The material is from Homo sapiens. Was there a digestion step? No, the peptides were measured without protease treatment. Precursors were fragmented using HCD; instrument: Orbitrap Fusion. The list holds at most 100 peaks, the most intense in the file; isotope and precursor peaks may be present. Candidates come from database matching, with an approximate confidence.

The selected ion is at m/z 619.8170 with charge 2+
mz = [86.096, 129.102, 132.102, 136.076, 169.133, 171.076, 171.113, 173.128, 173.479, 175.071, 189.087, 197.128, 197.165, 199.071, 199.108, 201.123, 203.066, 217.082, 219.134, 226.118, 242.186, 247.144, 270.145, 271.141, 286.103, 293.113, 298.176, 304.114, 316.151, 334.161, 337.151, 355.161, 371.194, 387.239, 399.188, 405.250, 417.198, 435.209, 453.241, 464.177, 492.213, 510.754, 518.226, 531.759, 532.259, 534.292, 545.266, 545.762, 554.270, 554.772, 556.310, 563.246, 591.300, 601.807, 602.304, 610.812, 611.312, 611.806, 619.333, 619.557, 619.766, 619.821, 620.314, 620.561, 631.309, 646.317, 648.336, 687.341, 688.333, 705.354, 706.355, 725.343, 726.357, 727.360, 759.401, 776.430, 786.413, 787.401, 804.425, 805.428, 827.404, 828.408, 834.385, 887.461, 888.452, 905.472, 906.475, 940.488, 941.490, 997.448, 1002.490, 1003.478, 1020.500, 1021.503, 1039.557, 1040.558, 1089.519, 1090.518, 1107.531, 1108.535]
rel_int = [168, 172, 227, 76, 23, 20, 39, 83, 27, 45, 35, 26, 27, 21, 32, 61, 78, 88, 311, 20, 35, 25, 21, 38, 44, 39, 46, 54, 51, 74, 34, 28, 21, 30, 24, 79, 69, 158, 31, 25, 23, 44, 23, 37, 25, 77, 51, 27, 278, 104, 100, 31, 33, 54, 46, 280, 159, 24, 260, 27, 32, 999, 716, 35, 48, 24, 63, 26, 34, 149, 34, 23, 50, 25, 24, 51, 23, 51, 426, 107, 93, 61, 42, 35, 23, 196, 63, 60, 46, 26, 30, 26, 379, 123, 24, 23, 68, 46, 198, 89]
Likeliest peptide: KLYENGVTDSL
P(correct): 99%
Precursor error: +0.3 ppm
Explained intensity: 71%
Cleavages seen: 9 of 10
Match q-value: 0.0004
Identified fragments:
86.096	imm. L/I
132.102	y(1)
136.076	imm. Y
175.071	int. DS-CO
189.087	int. TD-CO
199.071	int. TD-H2O
201.123	y(2)-H2O
203.066	int. DS
217.082	int. TD
219.134	y(2)
242.186	b(2)
271.141	int. NGV
286.103	int. TDS-H2O
293.113	int. YE
304.114	int. TDS
316.151	y(3)-H2O
334.161	y(3)
387.239	b(3)-H2O
405.250	b(3)
417.198	y(4)-H2O
435.209	y(4)
453.241	b(8)^2
464.177	int. YENG
510.754	b(9)^2
534.292	b(4)
545.266	b(10)-H2O^2
545.762	b(10)-H2O^2 13C
554.270	b(10)^2
554.772	b(10)^2 13C
591.300	y(6)
610.812	parent-H2O^2
611.312	parent-H2O^2 13C
619.821	parent^2
631.309	b(5)-NH3
648.336	b(5)
687.341	b(6)-H2O
688.333	b(6)-NH3
705.354	b(6)
706.355	b(6) 13C
776.430	a(7)
786.413	b(7)-H2O
787.401	b(7)-NH3
804.425	b(7)
805.428	b(7) 13C
834.385	y(8)
887.461	b(8)-H2O
888.452	b(8)-NH3
905.472	b(8)
906.475	b(8) 13C
997.448	y(9)
1002.490	b(9)-H2O
1003.478	b(9)-NH3
1020.500	b(9)
1021.503	b(9) 13C
1089.519	b(10)-H2O
1090.518	b(10)-H2O 13C
1107.531	b(10)
1108.535	b(10) 13C